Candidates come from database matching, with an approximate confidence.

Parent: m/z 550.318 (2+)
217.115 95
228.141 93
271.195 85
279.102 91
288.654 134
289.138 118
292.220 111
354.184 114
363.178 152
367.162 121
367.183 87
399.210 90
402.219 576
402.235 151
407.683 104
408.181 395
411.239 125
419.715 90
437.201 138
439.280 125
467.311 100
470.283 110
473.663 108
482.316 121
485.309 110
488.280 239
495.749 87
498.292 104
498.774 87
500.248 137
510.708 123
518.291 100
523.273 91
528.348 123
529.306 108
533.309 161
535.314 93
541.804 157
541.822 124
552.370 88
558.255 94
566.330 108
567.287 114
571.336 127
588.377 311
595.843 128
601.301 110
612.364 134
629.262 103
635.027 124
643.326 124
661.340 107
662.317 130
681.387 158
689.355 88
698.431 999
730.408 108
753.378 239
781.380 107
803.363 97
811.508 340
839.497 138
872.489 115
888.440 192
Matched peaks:
mz,ion
698.431,y6
402.219,b3
811.508,y7
839.497,b7
612.364,b5
411.239,b7-H2O++
541.822,precursor-NH3++
289.138,b2
470.283,y4-H2O
Best candidate: C(+57.02)KIPIQVNK - confident, 98%
Theoretical neutral mass: 1098.6220 Da | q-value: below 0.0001 | From protein: Bifunctional nuclease 1 (BBD1, Q9FWS6) | Residues: 234-242 | Protein's organism: Arabidopsis thaliana | Neutral mass: 1098.621 Da

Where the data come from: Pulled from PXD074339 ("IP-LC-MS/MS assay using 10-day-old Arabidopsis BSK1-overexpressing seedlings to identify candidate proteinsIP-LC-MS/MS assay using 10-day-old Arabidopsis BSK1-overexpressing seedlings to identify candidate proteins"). The sample originates from Arabidopsis thaliana. Proteins were cut into peptides with trypsin. Fragmentation by CID; spectra measured on timsTOF Pro.